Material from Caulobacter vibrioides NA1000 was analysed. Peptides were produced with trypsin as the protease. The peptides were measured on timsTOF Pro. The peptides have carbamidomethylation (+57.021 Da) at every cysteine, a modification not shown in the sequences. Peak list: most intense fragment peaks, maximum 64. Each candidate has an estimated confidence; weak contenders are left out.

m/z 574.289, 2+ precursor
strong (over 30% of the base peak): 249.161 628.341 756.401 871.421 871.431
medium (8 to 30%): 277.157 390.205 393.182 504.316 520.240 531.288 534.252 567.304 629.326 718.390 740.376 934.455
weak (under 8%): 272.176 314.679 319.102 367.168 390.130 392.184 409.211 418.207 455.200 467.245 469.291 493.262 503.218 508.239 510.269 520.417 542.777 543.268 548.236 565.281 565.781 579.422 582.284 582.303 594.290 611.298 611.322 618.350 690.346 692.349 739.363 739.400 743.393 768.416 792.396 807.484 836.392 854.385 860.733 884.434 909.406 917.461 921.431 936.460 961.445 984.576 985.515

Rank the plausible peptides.
YIDQPLQDR (very high, 99%)

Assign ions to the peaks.
628.34 (y5), 871.43 (y7), 756.40 (y6), 249.16 (a2), 277.16 (b2), 531.29 (y4), 520.24 (b4), 314.68 (y5^2), 565.78 (parent-17^2), 392.18 (b3), 418.21 (y3), 503.22 (b4-17), 565.28 (parent-18^2), 611.32 (y5-17)

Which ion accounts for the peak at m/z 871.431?
The peak at m/z 871.431 comes from y7, that is, the last 7 residues (DQPLQDR), charge 1+.

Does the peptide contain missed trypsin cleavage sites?
Count: 0.

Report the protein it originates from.
Acyltransferase (CCNA_03052, A0A0H3CDT5), residues 373 to 381.

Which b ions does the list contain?
b2, b3 and b4.